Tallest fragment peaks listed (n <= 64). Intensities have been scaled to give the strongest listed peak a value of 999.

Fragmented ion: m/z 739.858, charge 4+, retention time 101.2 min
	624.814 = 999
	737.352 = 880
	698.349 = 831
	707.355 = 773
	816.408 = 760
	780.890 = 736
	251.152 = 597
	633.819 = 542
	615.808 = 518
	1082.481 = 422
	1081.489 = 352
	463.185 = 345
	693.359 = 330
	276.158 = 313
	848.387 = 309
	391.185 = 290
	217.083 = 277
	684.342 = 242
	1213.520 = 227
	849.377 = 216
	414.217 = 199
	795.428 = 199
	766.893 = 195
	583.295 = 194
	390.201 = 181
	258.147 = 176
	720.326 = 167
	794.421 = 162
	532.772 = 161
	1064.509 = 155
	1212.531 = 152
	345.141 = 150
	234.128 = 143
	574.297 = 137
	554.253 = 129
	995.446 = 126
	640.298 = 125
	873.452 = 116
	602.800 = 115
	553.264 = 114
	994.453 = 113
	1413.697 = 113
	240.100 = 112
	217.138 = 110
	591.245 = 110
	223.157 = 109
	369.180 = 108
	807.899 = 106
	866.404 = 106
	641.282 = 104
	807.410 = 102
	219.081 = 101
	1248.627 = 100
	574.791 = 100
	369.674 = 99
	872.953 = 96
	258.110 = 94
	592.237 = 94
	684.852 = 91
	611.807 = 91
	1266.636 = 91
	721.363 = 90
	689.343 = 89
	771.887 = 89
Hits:
* LHYIGHSQGATTFFALMSEQPSYNEK (99%)
Mods: none; Molecular formula: C133H194N34O41S; Calculated mass: 2955.3861 Da; Intensity explained: 68%; Bond coverage: 16 of 25; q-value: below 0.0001; Protein match: Egg-specific protein (693022, Q17219); Location: 322-347; Neutral mass: 2955.403 Da; Order taken from the database: L1-H2, I4-A10, E19-Q20, E25-K26
Peaks accounted for: 276.158 is y2 | 390.201 is y3 | 553.264 is y4 | 640.298 is y5 | 737.352 is y6 | 369.180 is y6++ | 994.453 is y8 | 1081.489 is y9 | 1212.531 is y10 | 251.152 is b2 | 414.217 is b3 | 532.772 is b10++ | 583.295 is b11++ | 1266.636 is b12 | 633.819 is b12++ | 1413.697 is b13 | 707.355 is b13++ | 780.890 is b14++ | 816.408 is b15++ | 872.953 is b16++ | 258.147 is y2-H2O | 720.326 is y6-NH3 | 848.387 is y7-NH3 | 1248.627 is b12-H2O | 624.814 is b12-H2O++ | 698.349 is b13-H2O++ | 771.887 is b14-H2O++ | 807.899 is b15-NH3++ | 223.157 is a2 | 217.083 is int(SE) | 219.081 is int(MS) | 240.100 is int(EQ-H2O) | 258.110 is int(EQ) | 345.141 is int(SEQ) | 591.245 is int(PSYNE) | 873.452 is b16++ 13C

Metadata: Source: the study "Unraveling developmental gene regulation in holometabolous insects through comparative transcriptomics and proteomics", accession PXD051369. The origin of the sample is Bombyx mori. Sample details: material: whole animal; time: egg, freshly laid (white); stage: egg. Protein cleavage by trypsin. Instrument: Orbitrap Exploris 480; fragmentation: HCD.